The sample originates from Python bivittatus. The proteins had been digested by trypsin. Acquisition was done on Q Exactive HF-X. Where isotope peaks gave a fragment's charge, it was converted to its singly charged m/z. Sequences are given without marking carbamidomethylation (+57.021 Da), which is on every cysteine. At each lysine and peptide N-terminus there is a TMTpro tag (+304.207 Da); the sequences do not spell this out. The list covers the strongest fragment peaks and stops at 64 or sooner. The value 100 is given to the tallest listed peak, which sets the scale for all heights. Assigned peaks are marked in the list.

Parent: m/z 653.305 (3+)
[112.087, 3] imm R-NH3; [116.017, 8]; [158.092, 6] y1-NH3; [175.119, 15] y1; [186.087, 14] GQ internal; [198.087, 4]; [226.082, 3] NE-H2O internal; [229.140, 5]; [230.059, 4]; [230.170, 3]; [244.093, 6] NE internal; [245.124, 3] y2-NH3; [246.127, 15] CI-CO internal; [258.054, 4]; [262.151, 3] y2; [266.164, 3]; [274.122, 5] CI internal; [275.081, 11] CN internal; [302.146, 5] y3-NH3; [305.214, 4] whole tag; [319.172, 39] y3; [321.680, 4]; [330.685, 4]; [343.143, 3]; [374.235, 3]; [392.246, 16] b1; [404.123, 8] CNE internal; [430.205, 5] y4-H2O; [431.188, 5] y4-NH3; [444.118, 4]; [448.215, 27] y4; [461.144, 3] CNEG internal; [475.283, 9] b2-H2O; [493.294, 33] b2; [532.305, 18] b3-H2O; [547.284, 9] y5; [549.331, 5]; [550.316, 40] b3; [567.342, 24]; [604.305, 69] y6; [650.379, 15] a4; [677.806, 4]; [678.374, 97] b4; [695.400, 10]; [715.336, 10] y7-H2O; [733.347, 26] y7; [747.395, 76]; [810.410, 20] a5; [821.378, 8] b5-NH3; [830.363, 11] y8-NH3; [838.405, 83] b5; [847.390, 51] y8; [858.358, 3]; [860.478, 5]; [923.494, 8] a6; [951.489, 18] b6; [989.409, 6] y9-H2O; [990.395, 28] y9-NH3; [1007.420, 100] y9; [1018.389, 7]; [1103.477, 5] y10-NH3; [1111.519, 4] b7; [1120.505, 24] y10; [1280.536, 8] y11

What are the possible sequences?
1) STGQCICNEGVEGSR | 99%

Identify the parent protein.
Laminin subunit beta-1 isoform X1 (LAMB1, A0A9F2N2G9), residues 1146 to 1160.